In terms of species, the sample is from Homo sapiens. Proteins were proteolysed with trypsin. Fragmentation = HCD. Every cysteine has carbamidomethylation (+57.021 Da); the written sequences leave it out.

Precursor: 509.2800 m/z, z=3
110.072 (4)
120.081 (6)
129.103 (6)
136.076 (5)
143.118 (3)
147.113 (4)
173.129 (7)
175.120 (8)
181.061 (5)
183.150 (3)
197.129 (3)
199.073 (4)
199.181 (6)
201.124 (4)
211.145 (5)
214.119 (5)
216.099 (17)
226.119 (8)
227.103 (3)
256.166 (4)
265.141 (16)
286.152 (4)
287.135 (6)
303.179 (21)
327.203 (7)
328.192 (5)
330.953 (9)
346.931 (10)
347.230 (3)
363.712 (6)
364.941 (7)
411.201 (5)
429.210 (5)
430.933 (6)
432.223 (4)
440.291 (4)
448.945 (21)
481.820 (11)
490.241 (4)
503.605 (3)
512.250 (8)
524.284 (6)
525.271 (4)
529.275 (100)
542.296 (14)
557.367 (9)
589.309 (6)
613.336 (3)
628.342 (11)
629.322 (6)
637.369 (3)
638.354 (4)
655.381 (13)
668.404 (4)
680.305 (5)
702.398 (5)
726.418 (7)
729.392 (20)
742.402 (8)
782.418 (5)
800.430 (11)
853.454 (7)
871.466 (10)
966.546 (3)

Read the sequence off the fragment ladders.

The neutral mass of the precursor (m/z 509.2800, 3+) is 1524.818 Da.

y-ion series, C-terminus onward, starting at 19.018 (water plus a proton):
y1 175.120: +156.102 = R
y2 303.179: +128.059 = Q
y3 432.223: +129.044 = E
y4 529.275: +97.052 = P
y5 628.342: +99.067 = V
y6 729.392: +101.050 = T
y7 800.430: +71.038 = A
y8 871.466: +71.036 = A
End of the y ladder to MH+: 654.36 = a gap of unknown composition

b series, N-terminal residue first, counted from a proton (1.007):
b2 216.099: +215.092 = a mass that would fit N + T, or Q + S
b3 287.135: +71.036 = A
b5 429.210: +142.075 = tentatively A + A
b6 542.296: +113.086 = L/I
b7 655.381: +113.085 = L/I
b8 726.418: +71.037 = A

Together the steps give <215.092>A<142.075>LLAATVPEQR, with each open stretch written as its mass. I and L are not distinguished.

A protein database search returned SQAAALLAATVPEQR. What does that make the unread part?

The gap of 215.092 is SQ, calculated 215.091.
The gap of 142.075 is AA, calculated 142.074.
Total: 1524.826 Da calculated, 1524.818 Da from the precursor.

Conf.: strong
Interpreted peaks: 175.120 -> y1 | 303.179 -> y2 | 432.223 -> y3 | 529.275 -> y4 | 265.141 -> y4^2 | 628.342 -> y5 | 729.392 -> y6 | 800.430 -> y7 | 871.466 -> y8 | 216.099 -> b2 | 287.135 -> b3 | 429.210 -> b5 | 542.296 -> b6 | 655.381 -> b7 | 726.418 -> b8 | 286.152 -> y2-17 | 512.250 -> y4-17 | 782.418 -> y7-18 | 853.454 -> y8-18 | 966.546 -> y9-18 | 199.073 -> b2-17 | 411.201 -> b5-18 | 524.284 -> b6-18 | 525.271 -> b6-17 | 637.369 -> b7-18 | 638.354 -> b7-17 | 503.605 -> parent-17^3 | 173.129 -> internal TV-28 | 197.129 -> internal VP | 201.124 -> internal TV | 214.119 -> internal AAA | 227.103 -> internal PE | 256.166 -> internal AAL | 327.203 -> internal AAAL